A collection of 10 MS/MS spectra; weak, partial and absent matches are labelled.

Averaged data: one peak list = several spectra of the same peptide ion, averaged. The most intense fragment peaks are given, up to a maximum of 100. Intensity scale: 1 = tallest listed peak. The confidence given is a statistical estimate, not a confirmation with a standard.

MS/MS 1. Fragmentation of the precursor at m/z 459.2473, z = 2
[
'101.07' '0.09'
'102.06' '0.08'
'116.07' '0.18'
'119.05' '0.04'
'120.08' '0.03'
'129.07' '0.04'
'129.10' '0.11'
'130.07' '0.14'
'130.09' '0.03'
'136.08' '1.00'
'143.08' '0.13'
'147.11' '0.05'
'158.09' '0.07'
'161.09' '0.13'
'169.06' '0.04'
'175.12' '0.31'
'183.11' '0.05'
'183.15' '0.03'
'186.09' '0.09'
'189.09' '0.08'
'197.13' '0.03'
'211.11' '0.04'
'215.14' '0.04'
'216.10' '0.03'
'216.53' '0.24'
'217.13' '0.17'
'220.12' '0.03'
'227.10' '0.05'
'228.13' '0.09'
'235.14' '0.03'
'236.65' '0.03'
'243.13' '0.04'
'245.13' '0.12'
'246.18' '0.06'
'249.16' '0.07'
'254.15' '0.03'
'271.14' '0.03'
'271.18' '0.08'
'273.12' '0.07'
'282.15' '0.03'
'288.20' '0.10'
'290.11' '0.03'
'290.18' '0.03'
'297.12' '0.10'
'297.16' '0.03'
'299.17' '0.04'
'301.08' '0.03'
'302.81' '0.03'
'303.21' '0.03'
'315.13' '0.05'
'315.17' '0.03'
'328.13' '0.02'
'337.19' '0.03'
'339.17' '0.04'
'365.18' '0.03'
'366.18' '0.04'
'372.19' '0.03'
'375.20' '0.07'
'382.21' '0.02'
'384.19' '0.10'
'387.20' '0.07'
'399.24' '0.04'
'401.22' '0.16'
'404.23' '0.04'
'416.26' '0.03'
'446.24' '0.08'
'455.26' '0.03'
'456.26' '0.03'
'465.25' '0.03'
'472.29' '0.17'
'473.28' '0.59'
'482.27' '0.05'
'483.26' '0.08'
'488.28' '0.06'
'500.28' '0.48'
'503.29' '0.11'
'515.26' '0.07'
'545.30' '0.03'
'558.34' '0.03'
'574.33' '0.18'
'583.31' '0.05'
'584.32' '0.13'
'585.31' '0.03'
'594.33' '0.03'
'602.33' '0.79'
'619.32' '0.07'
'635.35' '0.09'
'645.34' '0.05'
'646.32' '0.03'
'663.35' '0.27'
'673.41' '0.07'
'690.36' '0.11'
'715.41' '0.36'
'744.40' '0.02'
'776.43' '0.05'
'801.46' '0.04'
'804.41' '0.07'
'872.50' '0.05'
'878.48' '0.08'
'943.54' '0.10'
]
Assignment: LNAMIAER - good, 90%
Mods: none
Calculated monoisotopic mass: 916.4800 Da
Ion assignments: 102.06 is imm(E) | 158.09 is y1-17 | 175.12 is y1 | 211.11 is b2-17 | 228.13 is b2 | 271.18 is a3 | 282.15 is b3-17 | 299.17 is b3 | 375.20 is y3 | 488.28 is y4 | 619.32 is y5 | 690.36 is y6 | 804.41 is y7

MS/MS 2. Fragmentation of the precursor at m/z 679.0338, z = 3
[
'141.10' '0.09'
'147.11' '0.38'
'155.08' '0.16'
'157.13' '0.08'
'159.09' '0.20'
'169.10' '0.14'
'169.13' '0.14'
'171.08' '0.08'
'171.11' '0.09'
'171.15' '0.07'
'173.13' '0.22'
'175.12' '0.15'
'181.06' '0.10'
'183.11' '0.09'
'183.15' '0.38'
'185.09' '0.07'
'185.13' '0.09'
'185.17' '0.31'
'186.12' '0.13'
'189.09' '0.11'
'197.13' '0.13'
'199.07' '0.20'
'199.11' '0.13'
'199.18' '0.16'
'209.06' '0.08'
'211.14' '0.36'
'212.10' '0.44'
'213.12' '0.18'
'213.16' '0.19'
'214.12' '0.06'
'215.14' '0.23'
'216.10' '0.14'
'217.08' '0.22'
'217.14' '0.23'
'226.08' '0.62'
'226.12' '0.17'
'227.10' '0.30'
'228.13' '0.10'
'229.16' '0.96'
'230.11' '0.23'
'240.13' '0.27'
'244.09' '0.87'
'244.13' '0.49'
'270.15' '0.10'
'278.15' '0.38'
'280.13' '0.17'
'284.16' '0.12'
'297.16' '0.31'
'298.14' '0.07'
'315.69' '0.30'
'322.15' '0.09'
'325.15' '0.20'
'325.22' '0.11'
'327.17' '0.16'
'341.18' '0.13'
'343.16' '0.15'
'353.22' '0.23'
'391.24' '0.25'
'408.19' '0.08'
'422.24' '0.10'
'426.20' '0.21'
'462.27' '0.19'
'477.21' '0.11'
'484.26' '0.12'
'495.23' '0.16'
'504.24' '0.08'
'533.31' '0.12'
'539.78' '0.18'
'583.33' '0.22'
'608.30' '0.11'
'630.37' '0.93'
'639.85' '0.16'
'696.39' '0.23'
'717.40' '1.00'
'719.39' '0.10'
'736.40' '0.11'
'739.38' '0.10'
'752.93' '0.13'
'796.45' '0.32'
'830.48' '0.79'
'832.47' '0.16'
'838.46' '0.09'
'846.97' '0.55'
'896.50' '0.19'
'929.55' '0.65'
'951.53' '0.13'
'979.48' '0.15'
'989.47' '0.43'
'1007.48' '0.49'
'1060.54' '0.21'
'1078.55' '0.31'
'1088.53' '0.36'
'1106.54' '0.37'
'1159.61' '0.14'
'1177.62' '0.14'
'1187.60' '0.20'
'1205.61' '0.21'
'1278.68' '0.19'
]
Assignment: ENVTSIIGNGVVLSPAALMK and a sodium ion in place of a proton (+21.982 Da), position not fixed by the fragments - firm, 99%
Ion assignments: 147.11 is y1 | 240.13 is internal-PAA | 278.15 is y2 | 315.69 is y6^2 | 327.17 is internal-SPAA | 353.22 is internal-PAAL | 391.24 is y3 | 462.27 is y4 | 484.26 is internal-PAALM | 533.31 is y5 | 630.37 is y6 | 717.40 is y7 | 830.48 is y8 | 929.55 is y9 | 979.48 is a10 | 989.47 is b10-18 | 1007.48 is b10 | 1078.55 is a11 | 1088.53 is b11-18 | 1106.54 is b11 | 1177.62 is a12 | 1187.60 is b12-18 | 1205.61 is b12

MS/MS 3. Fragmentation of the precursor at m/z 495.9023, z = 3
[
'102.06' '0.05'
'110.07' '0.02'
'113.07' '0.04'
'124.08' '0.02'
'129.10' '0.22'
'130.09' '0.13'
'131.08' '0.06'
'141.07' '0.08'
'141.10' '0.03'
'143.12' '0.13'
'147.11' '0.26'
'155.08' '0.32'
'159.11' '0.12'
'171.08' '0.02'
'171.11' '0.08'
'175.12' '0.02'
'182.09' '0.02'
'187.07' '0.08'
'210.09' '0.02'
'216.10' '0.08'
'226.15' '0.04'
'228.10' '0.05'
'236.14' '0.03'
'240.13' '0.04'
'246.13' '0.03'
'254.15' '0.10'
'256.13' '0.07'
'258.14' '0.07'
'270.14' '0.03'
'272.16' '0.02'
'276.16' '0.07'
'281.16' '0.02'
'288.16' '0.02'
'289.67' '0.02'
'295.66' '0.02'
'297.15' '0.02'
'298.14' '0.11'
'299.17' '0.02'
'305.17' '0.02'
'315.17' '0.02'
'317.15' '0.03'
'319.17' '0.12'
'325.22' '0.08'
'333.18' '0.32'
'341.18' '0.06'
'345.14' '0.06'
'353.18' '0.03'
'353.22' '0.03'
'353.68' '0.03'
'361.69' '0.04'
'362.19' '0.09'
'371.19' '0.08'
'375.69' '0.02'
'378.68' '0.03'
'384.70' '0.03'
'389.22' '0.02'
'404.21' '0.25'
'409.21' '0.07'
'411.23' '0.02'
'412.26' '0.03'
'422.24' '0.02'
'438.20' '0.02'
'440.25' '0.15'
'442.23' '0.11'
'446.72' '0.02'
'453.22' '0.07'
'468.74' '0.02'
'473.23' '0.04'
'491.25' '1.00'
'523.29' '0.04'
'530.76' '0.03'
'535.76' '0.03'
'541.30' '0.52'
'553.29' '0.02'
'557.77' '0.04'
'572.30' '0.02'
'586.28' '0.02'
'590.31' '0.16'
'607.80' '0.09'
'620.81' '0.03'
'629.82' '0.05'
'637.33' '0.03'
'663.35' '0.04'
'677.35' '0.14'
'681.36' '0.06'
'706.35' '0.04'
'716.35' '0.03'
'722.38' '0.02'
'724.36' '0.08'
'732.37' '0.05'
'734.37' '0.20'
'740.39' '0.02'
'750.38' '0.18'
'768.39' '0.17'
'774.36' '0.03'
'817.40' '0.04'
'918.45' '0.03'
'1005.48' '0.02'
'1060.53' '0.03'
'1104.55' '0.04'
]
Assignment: VAM[+15.9949]VSM[+15.9949]TGSVSAGEK - firm, 99%
Mods: oxidation on M3 and oxidation on M6
Calculated monoisotopic mass: 1484.6851 Da
Ion assignments: 102.06 is imm(E) | 129.10 is y1-18 | 130.09 is y1-17 | 143.12 is a2 | 147.11 is y1 | 171.11 is b2 | 216.10 is internal-SAG | 246.13 is y5^2 | 254.15 is b3-64 | 258.14 is y2-18 | 276.16 is y2 | 295.66 is y6^2 | 315.17 is y3-18 | 333.18 is y3 | 345.14 is internal-SAGE | 353.22 is b4-64 | 404.21 is y4 | 409.21 is y9-18^2 | 440.25 is b5-64 | 473.23 is y5-18 | 491.25 is y5 | 572.30 is y6-18 | 590.31 is y6 | 677.35 is y7 | 716.35 is y8-18 | 734.37 is y8 | 817.40 is y9-18 | 918.45 is y10-64 | 1005.48 is y11-64 | 1104.55 is y12-64

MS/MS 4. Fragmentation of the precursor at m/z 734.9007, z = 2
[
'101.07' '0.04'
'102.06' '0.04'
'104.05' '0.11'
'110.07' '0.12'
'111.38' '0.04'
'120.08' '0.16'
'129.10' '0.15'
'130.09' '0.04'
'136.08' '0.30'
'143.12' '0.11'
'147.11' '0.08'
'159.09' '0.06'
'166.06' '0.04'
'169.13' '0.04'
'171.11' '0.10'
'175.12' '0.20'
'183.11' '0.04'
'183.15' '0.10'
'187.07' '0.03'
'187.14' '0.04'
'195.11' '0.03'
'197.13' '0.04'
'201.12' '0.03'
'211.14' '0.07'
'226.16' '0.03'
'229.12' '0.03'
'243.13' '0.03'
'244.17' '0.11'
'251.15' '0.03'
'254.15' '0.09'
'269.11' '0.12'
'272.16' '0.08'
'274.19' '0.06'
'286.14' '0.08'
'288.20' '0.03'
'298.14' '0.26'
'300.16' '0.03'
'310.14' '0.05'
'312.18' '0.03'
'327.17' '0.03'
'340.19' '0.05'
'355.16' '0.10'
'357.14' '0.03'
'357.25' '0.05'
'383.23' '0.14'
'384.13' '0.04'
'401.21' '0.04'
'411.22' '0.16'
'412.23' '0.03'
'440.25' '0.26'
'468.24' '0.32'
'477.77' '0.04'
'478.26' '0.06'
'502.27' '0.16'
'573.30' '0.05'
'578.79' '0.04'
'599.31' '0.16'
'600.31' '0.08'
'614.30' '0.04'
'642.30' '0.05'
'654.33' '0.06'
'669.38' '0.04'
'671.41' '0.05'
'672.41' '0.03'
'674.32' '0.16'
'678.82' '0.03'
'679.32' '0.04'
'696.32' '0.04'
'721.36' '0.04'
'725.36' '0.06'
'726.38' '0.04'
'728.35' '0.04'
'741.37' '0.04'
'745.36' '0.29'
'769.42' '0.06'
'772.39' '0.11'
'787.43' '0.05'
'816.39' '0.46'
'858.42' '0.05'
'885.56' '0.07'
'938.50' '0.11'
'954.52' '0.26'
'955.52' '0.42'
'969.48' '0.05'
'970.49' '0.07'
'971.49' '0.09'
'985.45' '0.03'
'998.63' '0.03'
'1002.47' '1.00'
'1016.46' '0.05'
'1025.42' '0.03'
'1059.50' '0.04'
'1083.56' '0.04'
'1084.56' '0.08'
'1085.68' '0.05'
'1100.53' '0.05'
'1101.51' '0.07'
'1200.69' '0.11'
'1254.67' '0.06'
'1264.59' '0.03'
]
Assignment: MHDSLTIALLQAR - good, 90%
Mods: none
Calculated monoisotopic mass: 1467.7868 Da
Ion assignments: 101.07 is imm(Q) | 104.05 is imm(M) | 110.07 is imm(H) | 175.12 is y1 | 269.11 is b2 | 384.13 is b3 | 669.38 is y12^2 | 671.41 is y6 | 672.41 is y6 iso1 | 726.38 is prec-17^2 | 885.56 is y8 | 998.63 is y9 | 1085.68 is y10 | 1200.69 is y11

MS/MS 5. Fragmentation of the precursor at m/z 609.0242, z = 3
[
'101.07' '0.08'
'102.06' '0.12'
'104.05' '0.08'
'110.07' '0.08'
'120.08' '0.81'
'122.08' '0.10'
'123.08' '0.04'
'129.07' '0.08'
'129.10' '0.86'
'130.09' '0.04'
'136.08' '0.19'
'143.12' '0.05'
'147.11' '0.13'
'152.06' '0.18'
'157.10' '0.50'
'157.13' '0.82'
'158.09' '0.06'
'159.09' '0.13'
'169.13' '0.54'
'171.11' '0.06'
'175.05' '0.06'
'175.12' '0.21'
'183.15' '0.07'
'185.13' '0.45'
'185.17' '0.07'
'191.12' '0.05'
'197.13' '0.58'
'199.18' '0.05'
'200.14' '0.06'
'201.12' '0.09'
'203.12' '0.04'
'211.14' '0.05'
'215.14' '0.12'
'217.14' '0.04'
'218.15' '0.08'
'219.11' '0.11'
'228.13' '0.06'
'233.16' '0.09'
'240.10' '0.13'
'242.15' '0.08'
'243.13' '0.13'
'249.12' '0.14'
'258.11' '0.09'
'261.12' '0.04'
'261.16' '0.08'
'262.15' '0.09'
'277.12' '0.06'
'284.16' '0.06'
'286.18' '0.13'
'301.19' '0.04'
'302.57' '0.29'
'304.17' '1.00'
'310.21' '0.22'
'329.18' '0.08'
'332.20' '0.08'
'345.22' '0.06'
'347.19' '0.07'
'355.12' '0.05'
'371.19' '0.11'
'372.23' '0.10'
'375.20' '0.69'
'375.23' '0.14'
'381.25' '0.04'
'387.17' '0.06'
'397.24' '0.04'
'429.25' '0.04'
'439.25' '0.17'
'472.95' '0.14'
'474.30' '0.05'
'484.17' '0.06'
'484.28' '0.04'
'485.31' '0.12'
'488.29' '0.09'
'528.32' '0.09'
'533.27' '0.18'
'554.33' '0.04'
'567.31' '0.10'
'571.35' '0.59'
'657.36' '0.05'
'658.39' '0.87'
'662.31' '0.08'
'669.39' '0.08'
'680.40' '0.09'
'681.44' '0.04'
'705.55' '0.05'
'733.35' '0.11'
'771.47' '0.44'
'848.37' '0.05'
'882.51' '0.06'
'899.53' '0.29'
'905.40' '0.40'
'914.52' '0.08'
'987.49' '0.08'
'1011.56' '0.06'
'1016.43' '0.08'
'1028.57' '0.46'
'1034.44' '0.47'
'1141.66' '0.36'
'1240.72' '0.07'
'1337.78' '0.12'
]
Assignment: [+43.0058]-IFALPVIEQISPVLSR - firm, 99%
Mods: carbamylation on the N-terminus
Calculated monoisotopic mass: 1824.0509 Da
Ion assignments: 101.07 is imm(Q) | 102.06 is imm(E) | 120.08 is imm(F) | 129.10 is a1 | 157.10 is b1 | 157.13 is internal-AL-28 | 158.09 is y1-17 | 169.13 is internal-PV-28 | 175.12 is y1 | 183.15 is internal-LP-28 | 185.13 is internal-AL | 191.12 is internal-FA-28 | 197.13 is internal-PV | 201.12 is internal-IS | 211.14 is internal-LP | 215.14 is internal-IE-28 | 219.11 is internal-FA | 240.10 is internal-EQ-18 | 242.15 is internal-QI | 243.13 is internal-IE | 258.11 is internal-EQ | 262.15 is y2 | 284.16 is internal-SPV | 286.18 is y5^2 | 304.17 is b2 | 310.21 is internal-LPV | 329.18 is internal-QIS | 332.20 is internal-FAL | 371.19 is internal-IEQ | 375.20 is b3 | 375.23 is y3 | 381.25 is internal-ALPV | 397.24 is internal-ISPV | 429.25 is internal-FALP | 439.25 is internal-PVIE | 474.30 is y4 | 484.28 is internal-IEQI | 488.29 is b4 | 554.33 is y5-17 | 567.31 is internal-PVIEQ | 571.35 is y5 | 658.39 is y6 | 669.39 is y12^2 | 680.40 is internal-PVIEQI | 771.47 is y7 | 882.51 is y8-17 | 899.53 is y8 | 1028.57 is y9 | 1141.66 is y10 | 1240.72 is y11 | 1337.78 is y12

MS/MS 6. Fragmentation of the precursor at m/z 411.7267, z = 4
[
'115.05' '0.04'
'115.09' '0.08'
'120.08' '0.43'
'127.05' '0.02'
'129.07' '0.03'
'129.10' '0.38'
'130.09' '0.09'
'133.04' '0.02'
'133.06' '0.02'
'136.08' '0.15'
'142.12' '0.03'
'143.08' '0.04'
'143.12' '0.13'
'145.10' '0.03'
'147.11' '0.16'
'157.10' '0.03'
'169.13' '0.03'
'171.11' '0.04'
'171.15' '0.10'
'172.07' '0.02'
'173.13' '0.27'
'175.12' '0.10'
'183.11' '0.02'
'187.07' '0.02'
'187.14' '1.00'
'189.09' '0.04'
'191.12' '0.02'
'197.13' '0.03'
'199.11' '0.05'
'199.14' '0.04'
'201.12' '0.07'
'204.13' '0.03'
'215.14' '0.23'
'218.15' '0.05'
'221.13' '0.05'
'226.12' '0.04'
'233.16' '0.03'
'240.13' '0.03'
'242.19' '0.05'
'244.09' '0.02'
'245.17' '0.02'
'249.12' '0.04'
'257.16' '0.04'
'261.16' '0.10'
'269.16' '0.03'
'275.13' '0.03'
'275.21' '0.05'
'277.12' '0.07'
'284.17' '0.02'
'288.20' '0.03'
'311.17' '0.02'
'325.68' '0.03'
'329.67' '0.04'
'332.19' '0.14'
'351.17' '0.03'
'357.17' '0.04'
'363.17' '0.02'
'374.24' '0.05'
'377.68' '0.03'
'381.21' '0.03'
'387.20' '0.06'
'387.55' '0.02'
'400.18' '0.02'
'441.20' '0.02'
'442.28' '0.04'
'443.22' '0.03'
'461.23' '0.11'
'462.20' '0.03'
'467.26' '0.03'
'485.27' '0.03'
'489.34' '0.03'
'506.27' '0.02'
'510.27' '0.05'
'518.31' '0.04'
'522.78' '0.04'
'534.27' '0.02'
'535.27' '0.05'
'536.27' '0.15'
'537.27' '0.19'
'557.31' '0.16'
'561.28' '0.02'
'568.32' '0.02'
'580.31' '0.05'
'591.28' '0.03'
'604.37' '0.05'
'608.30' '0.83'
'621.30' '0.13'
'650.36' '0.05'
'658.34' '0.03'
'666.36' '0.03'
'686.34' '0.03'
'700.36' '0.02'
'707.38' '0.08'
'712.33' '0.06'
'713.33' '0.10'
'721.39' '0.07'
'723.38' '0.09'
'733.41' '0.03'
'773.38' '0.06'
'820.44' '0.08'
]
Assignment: LKNQ[+0.9840]PELSEDTIKK - fair, 65%; alternatively LKN[+0.9840]QPELSEDTIKK - speculative, 20%
Too few site-determining ions to place the modification firmly.
Ion assignments (best match): 129.10 is y1-18 | 130.09 is y1-17 | 147.11 is y1 | 242.19 is b2 | 245.17 is y4^2 | 275.21 is y2 | 467.26 is y8^2 | 485.27 is b4 | 489.34 is y4 | 522.78 is y9-18^2 | 580.31 is y10^2 | 604.37 is y5 | 733.41 is y6 | 820.44 is y7

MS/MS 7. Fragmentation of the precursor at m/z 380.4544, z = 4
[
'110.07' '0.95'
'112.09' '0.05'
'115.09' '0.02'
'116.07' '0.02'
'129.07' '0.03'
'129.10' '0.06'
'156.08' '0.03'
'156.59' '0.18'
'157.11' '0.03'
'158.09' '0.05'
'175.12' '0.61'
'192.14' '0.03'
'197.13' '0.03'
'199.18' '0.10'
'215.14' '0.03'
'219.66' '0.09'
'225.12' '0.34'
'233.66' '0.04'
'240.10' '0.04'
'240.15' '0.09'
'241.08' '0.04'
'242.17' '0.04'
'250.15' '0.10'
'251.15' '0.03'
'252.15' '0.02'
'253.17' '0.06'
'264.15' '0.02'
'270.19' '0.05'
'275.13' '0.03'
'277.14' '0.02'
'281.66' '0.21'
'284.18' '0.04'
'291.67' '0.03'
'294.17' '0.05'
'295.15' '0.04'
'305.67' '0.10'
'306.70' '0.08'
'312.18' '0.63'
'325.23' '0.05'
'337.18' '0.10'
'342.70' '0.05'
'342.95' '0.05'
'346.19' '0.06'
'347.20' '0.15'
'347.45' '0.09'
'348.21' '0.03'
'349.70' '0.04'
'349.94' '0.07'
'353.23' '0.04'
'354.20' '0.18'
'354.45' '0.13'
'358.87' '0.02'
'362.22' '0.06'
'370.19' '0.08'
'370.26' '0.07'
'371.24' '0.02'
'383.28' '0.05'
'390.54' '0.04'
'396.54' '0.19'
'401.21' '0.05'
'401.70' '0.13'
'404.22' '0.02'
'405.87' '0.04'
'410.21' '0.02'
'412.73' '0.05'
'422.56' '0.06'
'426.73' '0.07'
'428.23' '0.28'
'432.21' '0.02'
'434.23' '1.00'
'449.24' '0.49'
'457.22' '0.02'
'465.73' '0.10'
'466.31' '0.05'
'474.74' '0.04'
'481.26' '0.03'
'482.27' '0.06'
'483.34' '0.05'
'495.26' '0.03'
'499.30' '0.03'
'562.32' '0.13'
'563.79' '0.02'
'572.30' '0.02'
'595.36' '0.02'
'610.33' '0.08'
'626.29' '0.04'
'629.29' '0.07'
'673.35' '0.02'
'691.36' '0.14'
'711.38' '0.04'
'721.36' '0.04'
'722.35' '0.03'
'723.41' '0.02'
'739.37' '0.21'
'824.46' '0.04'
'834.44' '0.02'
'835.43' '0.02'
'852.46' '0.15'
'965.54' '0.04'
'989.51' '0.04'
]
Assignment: LLRM[+57.0215]EQELHHR - good, 95%
Mods: carbamidomethylation on M4
Calculated monoisotopic mass: 1517.7885 Da
Ion assignments: 110.07 is imm(H) | 112.09 is imm(R-17) | 156.59 is y2^2 | 157.11 is y1-18 | 158.09 is y1-17 | 175.12 is y1 | 192.14 is b3^2 | 199.18 is a2 | 225.12 is y3^2 | 251.15 is internal-LH | 270.19 is internal-LR | 275.13 is internal-HH | 281.66 is y4^2 | 294.17 is y2-18 | 295.15 is y2-17 | 312.18 is y2 | 337.18 is y5-18^2 | 346.19 is y5^2 | 383.28 is b3 | 401.21 is y6-18^2 | 401.70 is y6-17^2 | 410.21 is y6^2 | 432.21 is y3-17 | 449.24 is y3 | 465.73 is y7-18^2 | 474.74 is y7^2 | 562.32 is y4 | 673.35 is y5-18 | 691.36 is y5

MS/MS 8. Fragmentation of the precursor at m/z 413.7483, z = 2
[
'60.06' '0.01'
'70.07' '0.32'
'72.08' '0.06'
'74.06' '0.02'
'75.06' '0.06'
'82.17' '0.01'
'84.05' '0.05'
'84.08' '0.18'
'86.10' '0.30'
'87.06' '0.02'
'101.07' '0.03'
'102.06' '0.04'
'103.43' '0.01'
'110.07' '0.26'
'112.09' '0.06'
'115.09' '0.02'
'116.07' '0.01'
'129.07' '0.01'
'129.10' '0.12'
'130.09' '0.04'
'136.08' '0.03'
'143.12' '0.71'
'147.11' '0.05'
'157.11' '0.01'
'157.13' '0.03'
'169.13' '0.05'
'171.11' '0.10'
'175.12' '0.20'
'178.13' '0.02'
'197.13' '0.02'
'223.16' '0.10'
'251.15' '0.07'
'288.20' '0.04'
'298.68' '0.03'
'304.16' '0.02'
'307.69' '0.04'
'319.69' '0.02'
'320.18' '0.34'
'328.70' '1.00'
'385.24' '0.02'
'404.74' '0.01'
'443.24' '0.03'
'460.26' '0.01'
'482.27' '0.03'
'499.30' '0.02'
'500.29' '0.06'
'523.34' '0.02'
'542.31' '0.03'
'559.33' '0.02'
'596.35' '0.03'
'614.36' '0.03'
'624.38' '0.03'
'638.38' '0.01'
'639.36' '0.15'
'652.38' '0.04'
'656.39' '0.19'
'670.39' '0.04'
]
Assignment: GIPVRER - firm, 99%
Mods: none
Calculated monoisotopic mass: 825.4821 Da
Ion assignments: 70.07 is imm(P) | 72.08 is imm(V) | 84.05 is imm(E-18) | 86.10 is imm(L/I) | 102.06 is imm(E) | 112.09 is imm(R-17) | 143.12 is a2 | 157.11 is y1-18 | 169.13 is internal-PV-28 | 171.11 is b2 | 175.12 is y1 | 197.13 is internal-PV | 304.16 is y2 | 319.69 is y5-18^2 | 320.18 is y5-17^2 | 328.70 is y5^2 | 385.24 is y6^2 | 404.74 is prec-18^2 | 443.24 is y3-17 | 460.26 is y3 | 482.27 is internal-PVRE | 523.34 is b5 | 542.31 is y4-17 | 559.33 is y4 | 624.38 is a6 | 638.38 is y5-18 | 639.36 is y5-17 | 652.38 is b6 | 656.39 is y5

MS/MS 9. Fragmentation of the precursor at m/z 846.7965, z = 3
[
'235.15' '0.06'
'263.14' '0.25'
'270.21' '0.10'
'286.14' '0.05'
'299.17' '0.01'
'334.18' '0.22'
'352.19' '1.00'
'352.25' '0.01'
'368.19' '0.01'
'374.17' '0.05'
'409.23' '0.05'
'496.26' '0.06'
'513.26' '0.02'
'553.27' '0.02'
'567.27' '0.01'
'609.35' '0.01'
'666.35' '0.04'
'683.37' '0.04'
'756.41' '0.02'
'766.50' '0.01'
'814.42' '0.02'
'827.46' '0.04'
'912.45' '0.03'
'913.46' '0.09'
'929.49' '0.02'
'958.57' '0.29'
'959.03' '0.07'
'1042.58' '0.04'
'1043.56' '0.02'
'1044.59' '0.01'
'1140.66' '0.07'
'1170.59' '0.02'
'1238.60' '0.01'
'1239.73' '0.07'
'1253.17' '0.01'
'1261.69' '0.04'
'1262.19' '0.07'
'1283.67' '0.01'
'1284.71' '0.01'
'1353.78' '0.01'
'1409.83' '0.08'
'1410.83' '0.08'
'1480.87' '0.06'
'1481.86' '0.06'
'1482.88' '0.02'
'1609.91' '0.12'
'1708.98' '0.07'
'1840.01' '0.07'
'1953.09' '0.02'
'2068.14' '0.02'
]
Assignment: VGEVANLM[+15.9949]VEAGLVVLTAFISPHR - firm, 99%
Mods: oxidation on M8
Calculated monoisotopic mass: 2537.3676 Da
Ion assignments: 286.14 is b3 | 299.17 is internal-ANL | 409.23 is y3 | 496.26 is y4 | 553.27 is b6-17 | 609.35 is y5 | 666.35 is b7-17 | 683.37 is b7 | 756.41 is y6 | 827.46 is y7 | 912.45 is b9-17 | 929.49 is b9 | 1140.66 is y10 | 1239.73 is y11 | 1409.83 is y13 | 1410.83 is y13 iso1 | 1480.87 is y14 | 1481.86 is y14 iso1 | 1482.88 is y14 iso2 | 1609.91 is y15 | 1708.98 is y16

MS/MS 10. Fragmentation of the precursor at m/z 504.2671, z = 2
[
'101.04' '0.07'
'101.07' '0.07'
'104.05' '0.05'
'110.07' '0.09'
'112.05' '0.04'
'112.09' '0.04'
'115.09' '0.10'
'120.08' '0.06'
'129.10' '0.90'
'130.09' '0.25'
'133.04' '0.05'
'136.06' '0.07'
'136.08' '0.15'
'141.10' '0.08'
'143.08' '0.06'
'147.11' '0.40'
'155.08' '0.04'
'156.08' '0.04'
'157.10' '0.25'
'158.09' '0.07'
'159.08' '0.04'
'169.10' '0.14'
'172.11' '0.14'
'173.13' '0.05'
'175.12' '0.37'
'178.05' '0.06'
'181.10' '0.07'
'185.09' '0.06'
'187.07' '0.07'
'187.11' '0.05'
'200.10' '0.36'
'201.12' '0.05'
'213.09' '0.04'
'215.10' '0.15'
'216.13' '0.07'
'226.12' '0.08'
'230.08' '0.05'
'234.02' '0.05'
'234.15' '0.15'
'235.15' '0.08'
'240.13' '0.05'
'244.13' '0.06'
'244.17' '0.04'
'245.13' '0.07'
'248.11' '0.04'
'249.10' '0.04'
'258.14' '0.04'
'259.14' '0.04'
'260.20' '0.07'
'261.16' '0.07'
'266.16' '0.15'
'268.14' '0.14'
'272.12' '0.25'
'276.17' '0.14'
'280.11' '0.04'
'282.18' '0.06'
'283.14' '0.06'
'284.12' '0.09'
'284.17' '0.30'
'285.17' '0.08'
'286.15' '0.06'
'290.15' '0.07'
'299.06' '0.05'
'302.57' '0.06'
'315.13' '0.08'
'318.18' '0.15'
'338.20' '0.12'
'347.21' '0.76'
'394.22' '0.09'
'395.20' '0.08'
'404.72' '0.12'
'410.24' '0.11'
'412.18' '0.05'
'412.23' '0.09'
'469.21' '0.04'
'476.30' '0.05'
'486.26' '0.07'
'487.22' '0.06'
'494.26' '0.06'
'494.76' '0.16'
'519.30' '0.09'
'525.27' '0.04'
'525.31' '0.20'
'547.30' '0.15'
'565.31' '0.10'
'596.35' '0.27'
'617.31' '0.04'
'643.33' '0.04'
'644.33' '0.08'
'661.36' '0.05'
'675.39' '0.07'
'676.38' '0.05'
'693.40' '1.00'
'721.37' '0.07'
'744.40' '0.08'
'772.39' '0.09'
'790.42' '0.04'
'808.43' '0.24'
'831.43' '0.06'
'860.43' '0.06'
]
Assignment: [+43.0058]-GVDPALQHK - firm, 99%
Mods: carbamylation on the N-terminus
Calculated monoisotopic mass: 1006.5196 Da
Ion assignments: 101.04 is b1 | 101.07 is imm(Q) | 110.07 is imm(H) | 129.10 is y1-18 | 130.09 is y1-17 | 147.11 is y1 | 172.11 is a2 | 200.10 is b2 | 266.16 is y2-18 | 282.18 is internal-PAL | 284.12 is internal-DPA | 284.17 is y2 | 315.13 is b3 | 347.21 is y6^2 | 394.22 is y3-18 | 395.20 is y3-17 | 404.72 is y7^2 | 410.24 is internal-PALQ | 412.18 is b4 | 412.23 is y3 | 525.31 is y4 | 547.30 is internal-PALQH | 596.35 is y5 | 676.38 is y6-17 | 693.40 is y6 | 790.42 is y7-18 | 808.43 is y7

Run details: Sample organism: Escherichia coli. Fragmentation type: HCD.